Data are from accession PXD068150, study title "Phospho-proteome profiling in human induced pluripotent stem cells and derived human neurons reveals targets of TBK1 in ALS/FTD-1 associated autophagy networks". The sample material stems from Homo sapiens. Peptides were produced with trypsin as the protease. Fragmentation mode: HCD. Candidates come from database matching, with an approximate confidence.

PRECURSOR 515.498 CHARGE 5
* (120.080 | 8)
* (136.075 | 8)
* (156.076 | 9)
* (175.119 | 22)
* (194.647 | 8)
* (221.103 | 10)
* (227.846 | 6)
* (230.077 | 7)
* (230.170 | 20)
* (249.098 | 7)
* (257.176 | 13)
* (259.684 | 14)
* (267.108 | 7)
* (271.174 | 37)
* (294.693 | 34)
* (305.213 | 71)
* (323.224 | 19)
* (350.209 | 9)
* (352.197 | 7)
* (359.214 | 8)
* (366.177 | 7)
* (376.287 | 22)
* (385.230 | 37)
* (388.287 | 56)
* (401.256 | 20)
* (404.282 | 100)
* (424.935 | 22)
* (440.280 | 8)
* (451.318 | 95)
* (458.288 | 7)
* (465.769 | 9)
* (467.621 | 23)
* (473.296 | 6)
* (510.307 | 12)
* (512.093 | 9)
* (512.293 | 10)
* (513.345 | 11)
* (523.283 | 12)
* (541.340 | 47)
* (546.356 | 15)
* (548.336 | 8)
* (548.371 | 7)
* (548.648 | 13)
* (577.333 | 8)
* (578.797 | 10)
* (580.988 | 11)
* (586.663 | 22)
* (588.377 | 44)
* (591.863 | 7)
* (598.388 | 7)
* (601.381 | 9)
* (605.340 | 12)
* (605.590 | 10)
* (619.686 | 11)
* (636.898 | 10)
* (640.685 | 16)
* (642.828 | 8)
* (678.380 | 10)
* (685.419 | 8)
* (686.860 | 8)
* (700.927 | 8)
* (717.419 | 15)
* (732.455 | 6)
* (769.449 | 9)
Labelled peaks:
451.318 → y1 +K[TMTpro]
588.377 → y2 +H
294.693 → y2^2
717.419 → y3 +E
359.214 → y3^2
465.769 → y5^2 +NV
523.283 → y6^2 +N[Deamidated]
686.860 → y9^2 +AQQ
640.685 → y11^3 +DK[TMTpro]
678.380 → y12^3 +L
404.282 → b1 +[TMTpro]-V
541.340 → b2 +H
271.174 → b2^2
769.449 → b4 +LD
385.230 → b4^2
601.381 → b5^2 +K[TMTpro]
401.256 → b5^3
636.898 → b6^2 +A
424.935 → b6^3
700.927 → b7^2 +Q
467.621 → b7^3
510.307 → b8^3 +Q
548.648 → b9^3 +N[Deamidated]
586.663 → b10^3 +N
619.686 → b11^3 +V
350.209 → y3-H2O^2
578.797 → y7-NH3^2
642.828 → y8-NH3^2
376.287 → a1
513.345 → a2
512.093 → prec-NH3^5
230.077 → internal N[Deamidated]N
249.098 → internal EH-H2O
267.108 → internal EH
366.177 → internal HLD
548.336 → internal DK[TMTpro]
732.455 → internal LDK[TMTpro]A
305.213 → tag ion
512.293 → prec-NH3^5 isotope
Proposed sequence: [TMTpro]-VHLDK[TMTpro]AQQN[Deamidated]NVEHK[TMTpro]
Est. probability: 0.85
Competing matches: [TMTpro]-VHLDK[TMTpro]AQQNN[Deamidated]VEHK[TMTpro] - 0.10
Positional isomers that this scan does not fully resolve.
Calculated mass: 2572.4543 Da; Bond coverage: 13 of 13; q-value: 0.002; Protein match: Small ribosomal subunit protein eS7 (RPS7, P62081); Location: 156-169; Organism: Homo sapiens; Observed mass: 2572.454 Da; Order not shown by the fragments: none